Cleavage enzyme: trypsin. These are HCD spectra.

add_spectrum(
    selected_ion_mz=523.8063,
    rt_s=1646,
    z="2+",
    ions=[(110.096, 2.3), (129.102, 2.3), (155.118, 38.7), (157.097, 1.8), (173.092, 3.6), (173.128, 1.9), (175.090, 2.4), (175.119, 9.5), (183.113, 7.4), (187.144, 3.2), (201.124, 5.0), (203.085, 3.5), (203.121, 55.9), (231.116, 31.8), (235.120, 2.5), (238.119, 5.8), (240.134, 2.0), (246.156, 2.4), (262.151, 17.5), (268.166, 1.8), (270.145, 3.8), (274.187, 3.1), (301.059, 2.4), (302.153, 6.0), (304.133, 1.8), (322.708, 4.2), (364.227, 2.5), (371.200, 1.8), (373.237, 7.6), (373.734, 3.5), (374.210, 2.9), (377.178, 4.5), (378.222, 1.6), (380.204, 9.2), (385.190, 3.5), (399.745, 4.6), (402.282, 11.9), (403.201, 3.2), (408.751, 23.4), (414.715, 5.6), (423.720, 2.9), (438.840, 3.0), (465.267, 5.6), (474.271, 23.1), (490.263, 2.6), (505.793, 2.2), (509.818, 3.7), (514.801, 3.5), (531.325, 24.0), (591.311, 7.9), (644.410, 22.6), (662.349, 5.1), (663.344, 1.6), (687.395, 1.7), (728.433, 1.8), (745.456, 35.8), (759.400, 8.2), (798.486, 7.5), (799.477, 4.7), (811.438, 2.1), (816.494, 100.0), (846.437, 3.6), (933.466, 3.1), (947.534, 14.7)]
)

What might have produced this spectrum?
#1 VMATIEKVR (99%)

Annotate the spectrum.
175.119 (y1 +R); 274.187 (y2 +V); 402.282 (y3 +K); 531.325 (y4 +E); 644.410 (y5 +I); 322.708 (y5++); 745.456 (y6 +T); 816.494 (y7 +A); 408.751 (y7++); 947.534 (y8 +M); 474.271 (y8++); 231.116 (b2 +VM); 302.153 (b3 +A); 403.201 (b4 +T); 728.433 (y6-NH3); 364.227 (y6-H2O++); 798.486 (y7-H2O); 399.745 (y7-H2O++); 465.267 (y8-H2O++); 385.190 (b4-H2O); 203.121 (a2); 514.801 (precursor-H2O++); 173.092 (internal-AT); 175.090 (internal-MA-CO); 203.085 (internal-MA); 304.133 (internal-MAT)

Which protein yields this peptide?
B-cell CLL/lymphoma 7 protein family member C (BCL7C, Q8WUZ0), residues 21 to 29.